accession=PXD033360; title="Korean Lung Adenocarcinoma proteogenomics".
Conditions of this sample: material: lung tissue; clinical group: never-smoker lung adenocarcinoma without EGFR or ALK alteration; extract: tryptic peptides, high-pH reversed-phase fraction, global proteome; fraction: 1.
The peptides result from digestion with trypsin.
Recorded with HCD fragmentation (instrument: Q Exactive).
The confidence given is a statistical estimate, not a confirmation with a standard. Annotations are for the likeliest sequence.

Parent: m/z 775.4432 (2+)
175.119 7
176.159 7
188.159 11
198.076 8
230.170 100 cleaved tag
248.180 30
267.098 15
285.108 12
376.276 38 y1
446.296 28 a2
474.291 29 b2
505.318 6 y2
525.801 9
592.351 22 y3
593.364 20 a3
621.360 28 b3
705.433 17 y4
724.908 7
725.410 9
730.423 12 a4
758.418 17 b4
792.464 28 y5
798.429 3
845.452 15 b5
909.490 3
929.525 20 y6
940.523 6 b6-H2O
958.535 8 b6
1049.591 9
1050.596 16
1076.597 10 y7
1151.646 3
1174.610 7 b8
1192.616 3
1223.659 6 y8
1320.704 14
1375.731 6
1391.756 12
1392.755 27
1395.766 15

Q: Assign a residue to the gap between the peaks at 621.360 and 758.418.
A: Gap: 137.058 | Match: histidine (H) | Residue mass: 137.059

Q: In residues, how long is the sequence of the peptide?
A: Residues: 9.

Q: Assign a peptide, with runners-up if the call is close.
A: (+229.16)-PFFHSLSEK(+229.16) [firm]

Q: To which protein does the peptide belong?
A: Thioredoxin (TXN, P10599), residues 40 to 48.

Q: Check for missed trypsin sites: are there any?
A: No, none.

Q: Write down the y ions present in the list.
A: y1, y2, y3, y4, y5, y6, y7 and y8.

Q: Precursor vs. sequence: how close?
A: The calculated value is m/z 775.4426, and the resulting error is +0.8 ppm.